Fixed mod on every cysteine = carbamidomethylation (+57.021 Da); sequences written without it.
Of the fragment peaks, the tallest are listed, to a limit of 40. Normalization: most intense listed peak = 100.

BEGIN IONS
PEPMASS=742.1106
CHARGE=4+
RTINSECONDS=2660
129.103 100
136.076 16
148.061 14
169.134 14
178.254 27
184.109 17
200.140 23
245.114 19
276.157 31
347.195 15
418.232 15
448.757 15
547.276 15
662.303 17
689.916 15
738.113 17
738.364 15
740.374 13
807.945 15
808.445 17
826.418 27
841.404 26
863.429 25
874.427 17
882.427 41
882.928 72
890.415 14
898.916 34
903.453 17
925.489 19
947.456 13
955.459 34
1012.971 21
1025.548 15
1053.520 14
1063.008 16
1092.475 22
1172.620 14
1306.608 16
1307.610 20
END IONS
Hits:
  QMVAAKDVVMEPTMKTLSDDLDEAAKE | fairly high, 90%
Mods: none | Elemental formula: C124H209N31O46S3 | Share of listed intensity explained: 37% | Cleavages seen: 10 of 26 | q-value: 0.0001 | Protein match: RNA cytidine acetyltransferase (NAT10, Q9H0A0) | Species: Homo sapiens | Order not fixed by the main ion series: Q1-E11, P12-K15, T16-L17, S18-D19, D20-L21
Fragment annotation:
m/z 148.061: y1
m/z 276.157: y2
m/z 347.195: y3
m/z 418.232: y4
m/z 547.276: y5
m/z 662.303: y6
m/z 890.415: y8
m/z 1092.475: y10
m/z 1306.608: y12
m/z 882.427: y16++
m/z 826.418: b8-NH3
m/z 925.489: b9-NH3
m/z 882.928: y16++ iso1
m/z 1307.610: y12 iso1

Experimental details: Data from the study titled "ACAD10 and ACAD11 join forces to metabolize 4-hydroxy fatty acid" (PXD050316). Biological source: Homo sapiens. Sample details: material: cell lysate affinity pull-down; extract: anti-HA pull-down. Peptides were generated by digestion with Glu-C. Instrument = Orbitrap Fusion Lumos; fragmentation = HCD.